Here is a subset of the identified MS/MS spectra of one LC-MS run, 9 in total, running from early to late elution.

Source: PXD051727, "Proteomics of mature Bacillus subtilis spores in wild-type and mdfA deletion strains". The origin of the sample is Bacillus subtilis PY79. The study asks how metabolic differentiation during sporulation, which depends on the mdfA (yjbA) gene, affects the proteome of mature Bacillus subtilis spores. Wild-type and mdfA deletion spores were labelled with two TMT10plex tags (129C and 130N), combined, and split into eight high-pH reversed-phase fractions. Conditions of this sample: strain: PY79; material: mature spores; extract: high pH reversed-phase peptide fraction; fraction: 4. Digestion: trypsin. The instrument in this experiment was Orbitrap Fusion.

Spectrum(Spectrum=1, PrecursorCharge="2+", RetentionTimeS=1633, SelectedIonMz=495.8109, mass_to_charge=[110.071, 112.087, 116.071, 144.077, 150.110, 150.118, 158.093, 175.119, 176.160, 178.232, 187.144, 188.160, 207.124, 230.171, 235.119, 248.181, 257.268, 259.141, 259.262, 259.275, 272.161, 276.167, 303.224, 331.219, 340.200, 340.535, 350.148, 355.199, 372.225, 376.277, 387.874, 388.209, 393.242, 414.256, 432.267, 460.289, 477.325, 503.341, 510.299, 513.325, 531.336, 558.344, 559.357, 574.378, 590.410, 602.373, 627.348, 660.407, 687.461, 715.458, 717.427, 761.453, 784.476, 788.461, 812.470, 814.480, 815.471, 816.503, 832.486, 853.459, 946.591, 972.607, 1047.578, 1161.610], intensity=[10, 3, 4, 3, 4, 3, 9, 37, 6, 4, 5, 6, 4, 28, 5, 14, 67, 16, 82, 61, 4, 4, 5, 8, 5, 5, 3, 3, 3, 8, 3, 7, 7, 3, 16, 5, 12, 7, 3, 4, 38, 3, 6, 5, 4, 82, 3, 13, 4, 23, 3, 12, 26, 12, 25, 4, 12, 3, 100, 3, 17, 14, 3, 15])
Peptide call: (+229.16)-TTVAITR
Confidence: 99%
Elemental formula: C40[13C]4H80N11[15N]O13; Cleavages seen: 6 of 6; Observed mass: 989.607 Da
Peak labels:
m/z 112.09: imm(R-NH3)
m/z 158.09: y(1)-NH3
m/z 175.12: y(1)
m/z 230.17: cleaved tag
m/z 259.14: y(2)-NH3
m/z 272.16: int(TVA)
m/z 276.17: y(2)
m/z 303.22: a(1)
m/z 331.22: b(1)
m/z 372.23: y(3)-NH3
m/z 414.26: b(2)-H2O
m/z 432.27: b(2)
m/z 460.29: y(4)
m/z 503.34: a(3)
m/z 513.33: b(3)-H2O
m/z 531.34: b(3)
m/z 559.36: y(5)
m/z 574.38: a(4)
m/z 602.37: b(4)
m/z 660.41: y(6)
m/z 687.46: a(5)
m/z 715.46: b(5)
m/z 816.50: b(6)

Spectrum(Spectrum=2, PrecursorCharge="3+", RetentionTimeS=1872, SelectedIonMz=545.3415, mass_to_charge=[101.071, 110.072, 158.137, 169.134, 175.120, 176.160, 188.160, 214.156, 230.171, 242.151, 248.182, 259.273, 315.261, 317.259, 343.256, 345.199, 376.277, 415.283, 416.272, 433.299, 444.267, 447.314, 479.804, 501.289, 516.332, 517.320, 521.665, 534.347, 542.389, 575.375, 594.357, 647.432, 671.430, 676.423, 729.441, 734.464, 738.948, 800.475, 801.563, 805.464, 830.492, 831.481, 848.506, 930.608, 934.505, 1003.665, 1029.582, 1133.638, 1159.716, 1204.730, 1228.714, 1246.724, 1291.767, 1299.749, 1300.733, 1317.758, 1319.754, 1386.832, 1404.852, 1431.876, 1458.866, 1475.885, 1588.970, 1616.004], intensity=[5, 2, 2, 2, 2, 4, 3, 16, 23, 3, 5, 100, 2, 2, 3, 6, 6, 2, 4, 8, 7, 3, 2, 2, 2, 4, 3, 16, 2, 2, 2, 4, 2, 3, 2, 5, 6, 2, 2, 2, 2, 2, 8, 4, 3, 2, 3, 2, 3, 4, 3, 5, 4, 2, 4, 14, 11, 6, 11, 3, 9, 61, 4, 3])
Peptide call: (+229.16)-LK(+229.16)EETQK(+229.16)A
Confidence: 90%
Elemental formula: C64[13C]12H131N14[15N]3O21; Cleavages seen: 6 of 7; Observed mass: 1633.003 Da
Peak labels:
m/z 101.07: imm(Q)
m/z 230.17: cleaved tag
m/z 315.26: a(1)
m/z 343.26: b(1)
m/z 415.28: b(3)(2+)
m/z 447.31: y(2)
m/z 479.80: b(4)(2+)
m/z 575.38: y(3)
m/z 594.36: b(6)(2+)
m/z 676.42: y(4)
m/z 801.56: a(3)
m/z 805.46: y(5)
m/z 934.51: y(6)
m/z 1291.77: y(7)

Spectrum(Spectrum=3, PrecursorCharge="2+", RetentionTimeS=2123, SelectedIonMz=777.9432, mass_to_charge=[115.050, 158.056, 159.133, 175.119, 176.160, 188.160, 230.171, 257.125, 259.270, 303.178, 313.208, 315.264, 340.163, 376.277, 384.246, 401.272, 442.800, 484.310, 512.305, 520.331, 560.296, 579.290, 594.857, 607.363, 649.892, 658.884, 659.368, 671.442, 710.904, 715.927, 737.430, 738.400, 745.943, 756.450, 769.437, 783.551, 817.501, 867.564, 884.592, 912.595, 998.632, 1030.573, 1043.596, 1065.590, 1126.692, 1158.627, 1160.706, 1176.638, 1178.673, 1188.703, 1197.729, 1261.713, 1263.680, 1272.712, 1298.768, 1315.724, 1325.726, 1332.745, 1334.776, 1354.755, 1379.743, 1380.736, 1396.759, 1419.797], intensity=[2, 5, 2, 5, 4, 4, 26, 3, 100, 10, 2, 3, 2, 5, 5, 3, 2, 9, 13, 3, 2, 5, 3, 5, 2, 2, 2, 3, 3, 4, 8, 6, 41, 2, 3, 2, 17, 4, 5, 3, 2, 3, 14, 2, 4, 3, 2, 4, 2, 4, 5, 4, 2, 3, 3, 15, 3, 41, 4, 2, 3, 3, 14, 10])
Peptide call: (+229.16)-M(+15.99)LK(+229.16)EFEQR
Confidence: 90%
Elemental formula: C63[13C]8H117N15[15N]2O19S; Cleavages seen: 5 of 7; Observed mass: 1553.872 Da
Peak labels:
m/z 175.12: y(1)
m/z 230.17: cleaved tag
m/z 303.18: y(2)
m/z 579.29: y(4)
m/z 745.94: precursor-CH4SO(2+)
m/z 783.55: b(3)-CH4SO
m/z 912.60: b(4)-CH4SO
m/z 1065.59: y(6)
m/z 1178.67: y(7)
m/z 1188.70: b(6)-CH4SO

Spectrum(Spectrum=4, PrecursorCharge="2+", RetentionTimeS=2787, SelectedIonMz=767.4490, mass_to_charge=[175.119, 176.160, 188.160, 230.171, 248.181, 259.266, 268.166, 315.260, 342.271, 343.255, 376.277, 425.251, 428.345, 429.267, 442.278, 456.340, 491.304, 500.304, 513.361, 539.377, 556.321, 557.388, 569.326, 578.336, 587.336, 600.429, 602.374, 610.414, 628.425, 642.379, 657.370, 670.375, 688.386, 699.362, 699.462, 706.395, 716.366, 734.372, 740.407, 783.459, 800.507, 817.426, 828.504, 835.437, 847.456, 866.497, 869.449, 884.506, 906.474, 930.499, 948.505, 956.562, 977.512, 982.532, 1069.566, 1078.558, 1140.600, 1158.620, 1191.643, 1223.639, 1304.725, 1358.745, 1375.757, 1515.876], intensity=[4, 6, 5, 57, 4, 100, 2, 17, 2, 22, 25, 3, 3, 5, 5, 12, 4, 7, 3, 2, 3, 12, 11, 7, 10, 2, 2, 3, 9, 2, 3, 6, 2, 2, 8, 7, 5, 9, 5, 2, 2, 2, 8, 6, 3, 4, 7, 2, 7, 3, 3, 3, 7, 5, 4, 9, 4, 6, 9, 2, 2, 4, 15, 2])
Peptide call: (+229.16)-ILTAAEQSDK(+229.16)
Confidence: 99%
Elemental formula: C61[13C]8H118N14[15N]2O22; Cleavages seen: 9 of 9; Observed mass: 1532.883 Da
Peak labels:
m/z 230.17: cleaved tag
m/z 315.26: a(1)
m/z 343.26: b(1)
m/z 376.28: y(1)
m/z 428.35: a(2)
m/z 456.34: b(2)
m/z 491.30: y(2)
m/z 539.38: b(3)-H2O
m/z 557.39: b(3)
m/z 578.34: y(3)
m/z 600.43: a(4)
m/z 610.41: b(4)-H2O
m/z 628.43: b(4)
m/z 688.39: y(4)-H2O
m/z 699.46: b(5)
m/z 706.40: y(4)
m/z 800.51: a(6)
m/z 817.43: y(5)-H2O
m/z 828.50: b(6)
m/z 835.44: y(5)
m/z 906.47: y(6)
m/z 956.56: b(7)
m/z 977.51: y(7)
m/z 1078.56: y(8)
m/z 1158.62: b(9)
m/z 1191.64: y(9)

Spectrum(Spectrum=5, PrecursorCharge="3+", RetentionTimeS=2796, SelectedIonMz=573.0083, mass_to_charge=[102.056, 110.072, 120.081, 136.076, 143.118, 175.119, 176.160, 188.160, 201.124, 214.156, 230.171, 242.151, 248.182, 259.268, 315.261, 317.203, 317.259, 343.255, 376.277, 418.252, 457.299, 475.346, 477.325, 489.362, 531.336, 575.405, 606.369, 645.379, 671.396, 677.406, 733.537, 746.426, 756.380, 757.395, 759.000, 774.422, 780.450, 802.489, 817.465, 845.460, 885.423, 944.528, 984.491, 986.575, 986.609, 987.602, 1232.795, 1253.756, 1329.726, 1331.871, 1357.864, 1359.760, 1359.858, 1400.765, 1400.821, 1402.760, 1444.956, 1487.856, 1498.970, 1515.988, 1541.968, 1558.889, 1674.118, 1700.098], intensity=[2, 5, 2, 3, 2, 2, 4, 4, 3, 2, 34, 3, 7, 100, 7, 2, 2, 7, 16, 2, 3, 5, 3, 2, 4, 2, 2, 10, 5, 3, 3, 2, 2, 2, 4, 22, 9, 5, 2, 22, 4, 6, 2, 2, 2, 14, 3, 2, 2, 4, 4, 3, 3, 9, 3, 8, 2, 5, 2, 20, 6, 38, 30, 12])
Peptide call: (+229.16)-SFYEEVK(+229.16)K(+229.16)
Confidence: 90%
Elemental formula: C72[13C]12H132N13[15N]3O21; Cleavages seen: 6 of 7; Observed mass: 1716.003 Da
Peak labels:
m/z 102.06: imm(E)
m/z 120.08: imm(F)
m/z 136.08: imm(Y)
m/z 230.17: cleaved tag
m/z 317.20: b(1)
m/z 376.28: y(1)
m/z 733.54: y(2)
m/z 756.38: b(4)
m/z 885.42: b(5)
m/z 984.49: b(6)
m/z 1253.76: y(6)
m/z 1400.82: y(7)

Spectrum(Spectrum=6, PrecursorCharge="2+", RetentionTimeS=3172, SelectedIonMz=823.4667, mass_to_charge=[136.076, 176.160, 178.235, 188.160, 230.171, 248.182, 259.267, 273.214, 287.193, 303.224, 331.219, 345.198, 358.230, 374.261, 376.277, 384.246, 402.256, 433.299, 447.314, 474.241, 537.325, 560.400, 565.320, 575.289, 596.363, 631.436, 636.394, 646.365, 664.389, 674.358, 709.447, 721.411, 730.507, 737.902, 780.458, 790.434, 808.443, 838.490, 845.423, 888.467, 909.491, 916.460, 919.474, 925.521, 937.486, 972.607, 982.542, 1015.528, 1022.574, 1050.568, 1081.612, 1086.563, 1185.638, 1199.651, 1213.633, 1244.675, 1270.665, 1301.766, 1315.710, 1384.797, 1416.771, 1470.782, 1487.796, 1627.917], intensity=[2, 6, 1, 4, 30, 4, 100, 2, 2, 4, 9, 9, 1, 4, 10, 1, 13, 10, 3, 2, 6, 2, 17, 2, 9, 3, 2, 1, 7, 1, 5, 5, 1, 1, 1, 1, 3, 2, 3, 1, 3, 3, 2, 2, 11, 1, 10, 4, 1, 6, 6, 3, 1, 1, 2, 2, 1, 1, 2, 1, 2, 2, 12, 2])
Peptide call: (+229.16)-TAYVGSELYGK(+229.16)
Confidence: 99%
Elemental formula: C70[13C]8H122N14[15N]2O22; Cleavages seen: 10 of 10; Observed mass: 1644.919 Da
Peak labels:
m/z 136.08: imm(Y)
m/z 230.17: cleaved tag
m/z 303.22: a(1)
m/z 331.22: b(1)
m/z 374.26: a(2)
m/z 376.28: y(1)
m/z 384.25: b(2)-H2O
m/z 402.26: b(2)
m/z 433.30: y(2)
m/z 537.33: a(3)
m/z 565.32: b(3)
m/z 596.36: y(3)
m/z 636.39: a(4)
m/z 664.39: b(4)
m/z 709.45: y(4)
m/z 721.41: b(5)
m/z 790.43: b(6)-H2O
m/z 808.44: b(6)
m/z 838.49: y(5)
m/z 909.49: a(7)
m/z 919.47: b(7)-H2O
m/z 925.52: y(6)
m/z 937.49: b(7)
m/z 982.54: y(7)
m/z 1022.57: a(8)
m/z 1050.57: b(8)
m/z 1081.61: y(8)
m/z 1185.64: a(9)
m/z 1213.63: b(9)
m/z 1244.68: y(9)
m/z 1270.67: b(10)
m/z 1315.71: y(10)

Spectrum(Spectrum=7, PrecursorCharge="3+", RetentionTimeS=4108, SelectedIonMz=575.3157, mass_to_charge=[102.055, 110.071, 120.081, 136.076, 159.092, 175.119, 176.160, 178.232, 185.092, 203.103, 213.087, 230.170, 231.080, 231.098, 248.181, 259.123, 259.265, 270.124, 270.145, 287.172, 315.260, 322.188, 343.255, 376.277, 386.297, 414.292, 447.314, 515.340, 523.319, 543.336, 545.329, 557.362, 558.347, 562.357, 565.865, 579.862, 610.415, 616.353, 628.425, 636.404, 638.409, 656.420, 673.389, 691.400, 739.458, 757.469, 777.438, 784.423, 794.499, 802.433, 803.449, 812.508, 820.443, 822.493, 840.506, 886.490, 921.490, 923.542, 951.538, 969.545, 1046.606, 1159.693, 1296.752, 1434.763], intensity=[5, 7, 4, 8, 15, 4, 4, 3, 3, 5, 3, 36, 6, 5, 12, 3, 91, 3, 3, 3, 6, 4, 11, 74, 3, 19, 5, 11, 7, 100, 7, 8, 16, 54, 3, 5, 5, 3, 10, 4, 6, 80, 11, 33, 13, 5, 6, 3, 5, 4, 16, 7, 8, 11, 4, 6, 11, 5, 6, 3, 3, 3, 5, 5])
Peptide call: (+229.16)-LAELM(+15.99)TEEWK(+229.16)
Confidence: 99%
Elemental formula: C72[13C]8H128N14[15N]2O23S; Cleavages seen: 9 of 9; Observed mass: 1722.925 Da
Peak labels:
m/z 102.06: imm(E)
m/z 159.09: imm(W)
m/z 203.10: int(TE-CO)
m/z 213.09: int(TE-H2O)
m/z 230.17: cleaved tag
m/z 231.10: int(TE)
m/z 315.26: a(1)
m/z 343.26: b(1)
m/z 376.28: y(1)
m/z 386.30: a(2)
m/z 414.29: b(2)
m/z 515.34: a(3)
m/z 543.34: b(3)
m/z 545.33: y(2)-NH3
m/z 562.36: y(2)
m/z 628.43: a(4)
m/z 638.41: b(4)-H2O
m/z 656.42: b(4)
m/z 673.39: y(3)-H2O
m/z 691.40: y(3)
m/z 739.46: b(5)-CH4SO
m/z 802.43: y(4)-H2O
m/z 803.45: b(5)
m/z 820.44: y(4)
m/z 840.51: b(6)-CH4SO
m/z 886.49: b(6)-H2O
m/z 921.49: y(5)
m/z 969.55: b(7)-CH4SO

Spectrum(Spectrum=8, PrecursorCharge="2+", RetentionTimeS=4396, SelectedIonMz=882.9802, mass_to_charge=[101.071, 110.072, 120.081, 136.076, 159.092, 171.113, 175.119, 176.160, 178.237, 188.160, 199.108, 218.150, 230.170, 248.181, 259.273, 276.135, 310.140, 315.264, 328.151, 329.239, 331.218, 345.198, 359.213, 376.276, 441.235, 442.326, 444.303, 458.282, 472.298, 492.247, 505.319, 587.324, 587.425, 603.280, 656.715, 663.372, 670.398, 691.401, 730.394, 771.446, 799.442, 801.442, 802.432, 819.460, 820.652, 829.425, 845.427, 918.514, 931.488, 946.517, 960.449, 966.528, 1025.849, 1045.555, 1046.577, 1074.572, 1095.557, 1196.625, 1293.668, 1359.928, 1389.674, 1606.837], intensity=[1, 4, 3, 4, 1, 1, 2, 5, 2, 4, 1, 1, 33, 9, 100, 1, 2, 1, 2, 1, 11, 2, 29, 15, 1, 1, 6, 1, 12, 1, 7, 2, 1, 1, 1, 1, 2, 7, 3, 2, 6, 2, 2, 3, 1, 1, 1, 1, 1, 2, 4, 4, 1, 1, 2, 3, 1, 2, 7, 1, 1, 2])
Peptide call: (+229.16)-ELPTEFQWEK(+229.16)
Confidence: 99%
Elemental formula: C77[13C]8H127N15[15N]2O23; Cleavages seen: 9 of 9; Observed mass: 1763.946 Da
Peak labels:
m/z 101.07: imm(Q)
m/z 120.08: imm(F)
m/z 159.09: imm(W)
m/z 230.17: cleaved tag
m/z 310.14: int(PTE-H2O)
m/z 328.15: int(PTE)
m/z 331.22: a(1)
m/z 359.21: b(1)
m/z 376.28: y(1)
m/z 441.24: int(LPTE)
m/z 444.30: a(2)
m/z 472.30: b(2)
m/z 505.32: y(2)
m/z 603.28: int(PTEFQ)
m/z 670.40: b(4)
m/z 691.40: y(3)
m/z 771.45: a(5)
m/z 799.44: b(5)
m/z 801.44: y(4)-H2O
m/z 802.43: y(4)-NH3
m/z 819.46: y(4)
m/z 918.51: a(6)
m/z 946.52: b(6)
m/z 966.53: y(5)
m/z 1046.58: a(7)
m/z 1074.57: b(7)
m/z 1095.56: y(6)
m/z 1196.63: y(7)
m/z 1293.67: y(8)
m/z 1389.67: b(9)

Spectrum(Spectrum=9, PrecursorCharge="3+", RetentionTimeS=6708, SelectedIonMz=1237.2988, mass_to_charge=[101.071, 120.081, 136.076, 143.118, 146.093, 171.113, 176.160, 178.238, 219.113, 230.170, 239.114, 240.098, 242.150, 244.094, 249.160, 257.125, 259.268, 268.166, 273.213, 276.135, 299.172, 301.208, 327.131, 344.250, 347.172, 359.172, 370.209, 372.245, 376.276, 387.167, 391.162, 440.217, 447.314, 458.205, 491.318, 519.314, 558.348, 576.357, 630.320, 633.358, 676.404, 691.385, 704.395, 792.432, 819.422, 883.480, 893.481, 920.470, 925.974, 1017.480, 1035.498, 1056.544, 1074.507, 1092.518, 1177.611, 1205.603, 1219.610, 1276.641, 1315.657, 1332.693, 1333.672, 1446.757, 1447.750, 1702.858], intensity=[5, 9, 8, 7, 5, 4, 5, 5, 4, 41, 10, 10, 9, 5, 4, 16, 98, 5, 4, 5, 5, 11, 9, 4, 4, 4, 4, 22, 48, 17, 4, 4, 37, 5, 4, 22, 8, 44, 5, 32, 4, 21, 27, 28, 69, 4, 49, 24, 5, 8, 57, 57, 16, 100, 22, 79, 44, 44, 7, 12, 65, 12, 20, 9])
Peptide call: (+229.16)-AAFNADTDGLAGIQQFAGDATLLYYTTDEAK(+229.16)
Confidence: 99%
Elemental formula: C160[13C]8H255N37[15N]2O55; Cleavages seen: 23 of 30; Observed mass: 3708.875 Da
Peak labels:
m/z 101.07: imm(Q)
m/z 120.08: imm(F)
m/z 136.08: imm(Y)
m/z 143.12: int(GL-CO)
m/z 171.11: int(GL)
m/z 219.11: int(AF)
m/z 230.17: cleaved tag
m/z 242.15: int(IQ)
m/z 244.09: int(AGD)
m/z 257.13: int(QQ)
m/z 273.21: a(1)
m/z 276.14: int(QF)
m/z 299.17: int(GIQ)
m/z 301.21: b(1)
m/z 344.25: a(2)
m/z 347.17: int(QFA)
m/z 370.21: int(IQQ)
m/z 372.25: b(2)
m/z 376.28: y(1)
m/z 391.16: int(FAGD)
m/z 440.22: int(LYY)
m/z 447.31: y(2)
m/z 491.32: a(3)
m/z 519.31: b(3)
m/z 558.35: y(3)-H2O
m/z 576.36: y(3)
m/z 633.36: b(4)
m/z 676.40: a(5)
m/z 691.39: y(4)
m/z 704.40: b(5)
m/z 792.43: y(5)
m/z 819.42: b(6)
m/z 893.48: y(6)
m/z 920.47: b(7)
m/z 1017.48: b(8)-H2O
m/z 1035.50: b(8)
m/z 1056.54: y(7)
m/z 1074.51: b(9)-H2O
m/z 1092.52: b(9)
m/z 1177.61: a(10)
m/z 1205.60: b(10)
m/z 1219.61: y(8)
m/z 1276.64: b(11)
m/z 1315.66: b(12)-H2O
m/z 1332.69: y(9)
m/z 1333.67: b(12)
m/z 1446.76: b(13)
m/z 1447.75: b(13) 13C
m/z 1702.86: b(15)